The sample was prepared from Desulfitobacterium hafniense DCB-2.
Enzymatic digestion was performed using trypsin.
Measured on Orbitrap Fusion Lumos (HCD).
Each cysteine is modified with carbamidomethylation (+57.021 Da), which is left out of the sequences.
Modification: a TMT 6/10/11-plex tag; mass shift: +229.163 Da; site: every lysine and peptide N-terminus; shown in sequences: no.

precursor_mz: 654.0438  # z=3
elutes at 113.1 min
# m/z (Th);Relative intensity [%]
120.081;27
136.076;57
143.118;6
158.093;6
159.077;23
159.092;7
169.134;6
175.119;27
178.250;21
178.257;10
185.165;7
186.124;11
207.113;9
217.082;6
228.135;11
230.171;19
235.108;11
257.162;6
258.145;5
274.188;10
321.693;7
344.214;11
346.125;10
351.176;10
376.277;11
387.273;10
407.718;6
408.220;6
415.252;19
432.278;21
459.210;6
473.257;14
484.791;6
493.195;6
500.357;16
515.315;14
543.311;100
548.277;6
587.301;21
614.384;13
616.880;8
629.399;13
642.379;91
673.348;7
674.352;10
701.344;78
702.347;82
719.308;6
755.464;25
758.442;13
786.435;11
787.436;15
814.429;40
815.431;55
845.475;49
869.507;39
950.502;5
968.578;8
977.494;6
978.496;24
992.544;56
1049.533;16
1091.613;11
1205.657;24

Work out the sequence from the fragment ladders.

A neutral mass of 1959.110 Da follows from the precursor at m/z 654.0438 with charge 3+.

y series | from C-terminus | start H2O + H+ (19.018):
y1 175.119: +156.101 = R
y2 274.188: +99.069 = V
y3 387.273: +113.085 = L/I
y4 500.357: +113.084 = L/I
y5 629.399: +129.042 = E
y6 758.442: +129.043 = E
y7 845.475: +87.033 = S
y8 992.544: +147.069 = F
y9 1091.613: +99.069 = V
y10 1205.657: +114.044 = N
Beyond the last y ion, up to the whole peptide (MH+): 754.46 = an open gap

Stepping through the b ions from the N-terminus, beginning from a proton (1.007):
b1 344.214: +343.207 = N with the terminal +229.16
b2 415.252: +71.038 = A
b3 543.311: +128.059 = Q
b4 642.379: +99.068 = V
b5 755.464: +113.085 = L/I
b6 869.507: +114.043 = N
b7 968.578: +99.071 = V

The spectrum is assigned to NAQVINVFSEEILVR, calculated mass 1959.099 Da. The steps do not tell L from I, so the letters chosen there are not shown by the ladders.

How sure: 99%
Explained peaks: 120.08 = F immonium; 158.09 = y1-NH3+; 175.12 = y1+; 207.11 = internal FS-CO; 217.08 = internal SE; 228.14 = internal QV; 230.17 = tag ion; 235.11 = internal FS; 257.16 = y2-NH3+; 274.19 = y2+; 344.21 = b1+; 346.13 = internal SEE; 387.27 = y3+; 415.25 = b2+; 459.21 = internal SEEI; 493.20 = internal FSEE; 500.36 = y4+; 515.32 = a3+; 543.31 = b3+; 614.38 = a4+; 629.40 = y5+; 642.38 = b4+; 755.46 = b5+; 758.44 = y6+; 845.48 = y7+; 869.51 = b6+; 968.58 = b7+; 992.54 = y8+; 1091.61 = y9+; 1205.66 = y10+